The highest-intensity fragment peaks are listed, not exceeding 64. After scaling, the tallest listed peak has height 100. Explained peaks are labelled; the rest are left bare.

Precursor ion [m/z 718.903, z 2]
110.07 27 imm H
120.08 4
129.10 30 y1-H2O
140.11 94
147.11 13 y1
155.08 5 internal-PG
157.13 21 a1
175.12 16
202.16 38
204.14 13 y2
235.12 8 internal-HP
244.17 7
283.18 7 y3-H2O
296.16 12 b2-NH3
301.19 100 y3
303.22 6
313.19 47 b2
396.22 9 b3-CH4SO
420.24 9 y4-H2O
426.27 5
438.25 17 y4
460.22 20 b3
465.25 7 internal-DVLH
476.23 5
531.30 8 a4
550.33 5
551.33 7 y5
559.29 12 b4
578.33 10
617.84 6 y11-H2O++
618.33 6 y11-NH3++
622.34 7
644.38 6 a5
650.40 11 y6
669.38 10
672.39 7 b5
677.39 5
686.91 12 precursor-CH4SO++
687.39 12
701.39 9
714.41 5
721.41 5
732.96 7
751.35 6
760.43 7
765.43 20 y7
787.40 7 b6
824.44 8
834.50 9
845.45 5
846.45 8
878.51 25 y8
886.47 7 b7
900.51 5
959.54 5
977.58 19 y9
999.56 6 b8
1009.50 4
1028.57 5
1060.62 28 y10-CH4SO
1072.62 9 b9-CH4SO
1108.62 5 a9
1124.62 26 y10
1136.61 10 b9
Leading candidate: K(+56.03)QM(+15.99)VIDVLHPGK [very likely, 85%]
Monoisotopic mass: 1435.7857 Da
Bonds covered: 10 of 11
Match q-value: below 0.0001
Protein: Small ribosomal subunit protein eS24 (RPS24, P62847)
Organism: Homo sapiens
Neutral mass: 1435.791 Da
Order taken from the database: K1-Q2

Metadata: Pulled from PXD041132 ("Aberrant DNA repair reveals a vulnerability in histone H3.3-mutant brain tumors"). organism=Homo sapiens. The peptides come from proteins digested with trypsin. The mass spectrometer used was Q Exactive HF, with HCD as the fragmentation method.